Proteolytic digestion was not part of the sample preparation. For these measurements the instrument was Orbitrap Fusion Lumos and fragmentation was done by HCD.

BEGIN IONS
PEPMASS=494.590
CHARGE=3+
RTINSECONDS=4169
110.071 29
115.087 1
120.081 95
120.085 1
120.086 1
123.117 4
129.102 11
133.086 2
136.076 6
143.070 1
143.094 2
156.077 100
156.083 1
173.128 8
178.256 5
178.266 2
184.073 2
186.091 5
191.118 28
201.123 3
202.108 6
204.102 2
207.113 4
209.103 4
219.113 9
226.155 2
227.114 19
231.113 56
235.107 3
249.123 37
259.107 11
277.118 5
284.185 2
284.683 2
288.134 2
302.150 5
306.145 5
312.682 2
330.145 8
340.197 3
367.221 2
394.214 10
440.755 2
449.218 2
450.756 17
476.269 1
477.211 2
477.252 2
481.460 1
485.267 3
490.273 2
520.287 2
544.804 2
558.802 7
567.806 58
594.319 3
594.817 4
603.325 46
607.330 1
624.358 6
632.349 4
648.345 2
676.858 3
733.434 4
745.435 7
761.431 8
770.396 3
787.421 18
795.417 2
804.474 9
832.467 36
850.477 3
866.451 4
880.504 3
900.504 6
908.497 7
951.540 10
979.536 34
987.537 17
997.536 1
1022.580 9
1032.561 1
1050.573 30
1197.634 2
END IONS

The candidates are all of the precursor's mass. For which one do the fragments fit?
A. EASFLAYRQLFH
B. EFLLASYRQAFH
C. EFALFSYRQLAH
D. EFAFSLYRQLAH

Candidate D.

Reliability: firm
Ions assigned:
| m/z | ion |
|---|---|
| 110.071 | H immonium |
| 120.081 | F immonium |
| 136.076 | Y immonium |
| 156.077 | y1 |
| 173.128 | int SL-CO |
| 191.118 | int FA-CO |
| 201.123 | int SL |
| 207.113 | int FS-CO |
| 209.103 | y2-H2O |
| 219.113 | int FA |
| 227.114 | y2 |
| 235.107 | int FS |
| 249.123 | a2 |
| 259.107 | b2-H2O |
| 277.118 | b2 |
| 288.134 | int AFS-H2O |
| 306.145 | int AFS |
| 312.682 | y5++ |
| 330.145 | b3-H2O |
| 340.197 | y3 |
| 394.214 | y6++ |
| 450.756 | y7++ |
| 477.211 | b4-H2O |
| 485.267 | y8-H2O++ |
| 520.287 | int SLYR |
| 558.802 | y9-H2O++ |
| 567.806 | y9++ |
| 594.319 | y10-H2O++ |
| 594.817 | y10-NH3++ |
| 603.325 | y10++ |
| 607.330 | y5-NH3 |
| 624.358 | y5 |
| 676.858 | y11++ |
| 770.396 | y6-NH3 |
| 787.421 | y6 |
| 900.504 | y7 |
| 987.537 | y8 |